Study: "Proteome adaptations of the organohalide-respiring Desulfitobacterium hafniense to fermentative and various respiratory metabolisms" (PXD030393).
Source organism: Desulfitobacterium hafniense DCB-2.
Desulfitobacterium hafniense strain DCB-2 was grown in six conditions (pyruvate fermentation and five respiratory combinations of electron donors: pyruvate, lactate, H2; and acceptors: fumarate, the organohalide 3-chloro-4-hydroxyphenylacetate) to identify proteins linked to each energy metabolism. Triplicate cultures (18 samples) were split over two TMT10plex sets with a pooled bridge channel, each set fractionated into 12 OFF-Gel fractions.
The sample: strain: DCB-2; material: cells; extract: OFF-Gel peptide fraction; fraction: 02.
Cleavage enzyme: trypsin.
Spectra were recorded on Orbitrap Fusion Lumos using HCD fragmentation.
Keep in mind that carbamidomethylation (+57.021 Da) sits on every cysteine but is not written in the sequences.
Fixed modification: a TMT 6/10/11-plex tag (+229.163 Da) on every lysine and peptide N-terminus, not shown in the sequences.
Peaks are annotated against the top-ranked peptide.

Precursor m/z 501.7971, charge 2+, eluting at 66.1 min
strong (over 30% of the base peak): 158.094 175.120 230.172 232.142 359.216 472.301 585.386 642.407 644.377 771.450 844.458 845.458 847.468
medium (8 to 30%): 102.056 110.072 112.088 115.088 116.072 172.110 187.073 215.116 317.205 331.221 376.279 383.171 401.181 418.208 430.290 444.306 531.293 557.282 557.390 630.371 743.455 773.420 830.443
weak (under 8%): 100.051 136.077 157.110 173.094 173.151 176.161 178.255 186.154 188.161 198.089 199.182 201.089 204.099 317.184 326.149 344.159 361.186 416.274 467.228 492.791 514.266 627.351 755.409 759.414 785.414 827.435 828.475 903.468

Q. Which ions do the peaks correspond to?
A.
y1	175.12
y2	232.14
y3	361.19
y4	418.21
y5	531.29
y6	644.38
b1	359.22
b2	472.30
b3	585.39
b4	642.41
b5	771.45
b6	828.48
y1-H2O	157.11
y1-NH3	158.09
y2-NH3	215.12
y3-NH3	344.16
y4-NH3	401.18
y5-NH3	514.27
y6-NH3	627.35
a1	331.22
a2	444.31
a3	557.39
a5	743.46
precursor-H2O 2+	492.79
internal GE	187.07
imm(E)	102.06
imm(R-NH3)	112.09
cleaved tag	230.17

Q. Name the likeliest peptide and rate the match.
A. {"ELLGEGR": 0.99}

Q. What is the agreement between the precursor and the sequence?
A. Calc. m/z 501.7927, error +8.8 ppm.

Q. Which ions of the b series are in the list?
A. b1, b2, b3, b4, b5 and b6.

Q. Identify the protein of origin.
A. Electron transfer flavoprotein alpha/beta-subunit (Dhaf_2775, B8FX80), residues 115 to 121.

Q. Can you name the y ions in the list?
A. y1, y2, y3, y4, y5 and y6.